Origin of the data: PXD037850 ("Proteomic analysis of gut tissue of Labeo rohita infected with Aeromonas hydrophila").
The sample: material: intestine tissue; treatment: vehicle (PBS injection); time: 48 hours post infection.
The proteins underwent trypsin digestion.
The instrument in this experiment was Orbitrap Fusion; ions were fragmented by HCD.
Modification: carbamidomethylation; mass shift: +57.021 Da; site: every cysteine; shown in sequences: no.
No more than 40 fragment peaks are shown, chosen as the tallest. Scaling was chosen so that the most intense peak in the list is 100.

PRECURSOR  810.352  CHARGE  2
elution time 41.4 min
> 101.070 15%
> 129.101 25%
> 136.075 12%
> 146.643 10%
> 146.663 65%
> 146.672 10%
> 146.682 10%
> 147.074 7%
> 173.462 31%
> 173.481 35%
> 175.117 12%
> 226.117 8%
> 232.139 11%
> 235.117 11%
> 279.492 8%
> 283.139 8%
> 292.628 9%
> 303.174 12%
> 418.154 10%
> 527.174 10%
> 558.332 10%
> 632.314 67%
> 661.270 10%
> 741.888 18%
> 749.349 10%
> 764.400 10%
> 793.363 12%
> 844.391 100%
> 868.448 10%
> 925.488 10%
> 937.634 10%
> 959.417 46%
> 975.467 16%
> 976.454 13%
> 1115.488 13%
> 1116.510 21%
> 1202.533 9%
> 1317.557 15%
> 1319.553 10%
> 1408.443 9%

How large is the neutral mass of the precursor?
From (m/z − 1.00728) × 2 we get 1618.689 Da.

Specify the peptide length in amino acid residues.
16 residues.

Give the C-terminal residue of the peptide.
Arginine, symbol R.

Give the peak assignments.
y1 = 175.117; y2 = 232.139; y3 = 303.174; y6 = 632.314; y8 = 844.391; y9 = 959.417; y11 = 1115.488; y12 = 1202.533; y13 = 1317.557; b4 = 418.154; b7 = 661.270; a2 = 147.074; imm. Q = 101.070

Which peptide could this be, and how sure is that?
SSQDSGVDPDPTMAGR [0.99]

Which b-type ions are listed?
b4 and b7.

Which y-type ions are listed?
y1, y2, y3, y6, y8, y9, y11, y12 and y13.